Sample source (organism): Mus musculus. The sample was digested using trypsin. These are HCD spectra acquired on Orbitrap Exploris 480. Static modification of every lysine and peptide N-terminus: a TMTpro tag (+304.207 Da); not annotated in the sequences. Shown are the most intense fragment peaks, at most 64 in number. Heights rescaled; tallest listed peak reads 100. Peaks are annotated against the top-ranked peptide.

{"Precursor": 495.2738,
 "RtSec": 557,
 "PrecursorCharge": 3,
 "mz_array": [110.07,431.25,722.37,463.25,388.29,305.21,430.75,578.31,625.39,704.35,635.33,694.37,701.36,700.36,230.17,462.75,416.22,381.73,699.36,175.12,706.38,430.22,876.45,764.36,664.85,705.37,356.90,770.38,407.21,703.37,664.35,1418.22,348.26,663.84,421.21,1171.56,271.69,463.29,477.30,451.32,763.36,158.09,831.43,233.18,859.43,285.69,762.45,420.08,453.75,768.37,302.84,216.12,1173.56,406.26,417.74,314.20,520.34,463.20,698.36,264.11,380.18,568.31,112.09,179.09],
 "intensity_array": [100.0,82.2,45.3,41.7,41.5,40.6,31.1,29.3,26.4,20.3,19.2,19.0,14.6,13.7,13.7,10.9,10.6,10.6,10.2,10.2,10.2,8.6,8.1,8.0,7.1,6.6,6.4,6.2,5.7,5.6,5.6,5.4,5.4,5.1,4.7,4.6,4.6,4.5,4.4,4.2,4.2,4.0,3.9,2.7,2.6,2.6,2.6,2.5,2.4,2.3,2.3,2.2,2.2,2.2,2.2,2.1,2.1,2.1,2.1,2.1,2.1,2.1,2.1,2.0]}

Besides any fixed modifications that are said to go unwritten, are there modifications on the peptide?
No, none to report.

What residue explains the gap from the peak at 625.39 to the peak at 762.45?
The peaks are 137.06 apart, matching histidine (H) with residue mass 137.06.

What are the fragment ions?
625.39 y3, 762.45 y4, 381.73 y4²⁺, 453.75 y6²⁺, 302.84 y6³⁺, 406.26 b1, 463.29 b2, 578.31 b3, 635.33 b4, 722.37 b5, 859.43 b6, 430.22 b6²⁺, 704.35 b5-H2O, 421.21 b6-H2O²⁺, 694.37 a5, 831.43 a6, 110.07 Imm-H, 305.21 cleaved tag

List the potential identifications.
TGDGSHKSS, very high, 99%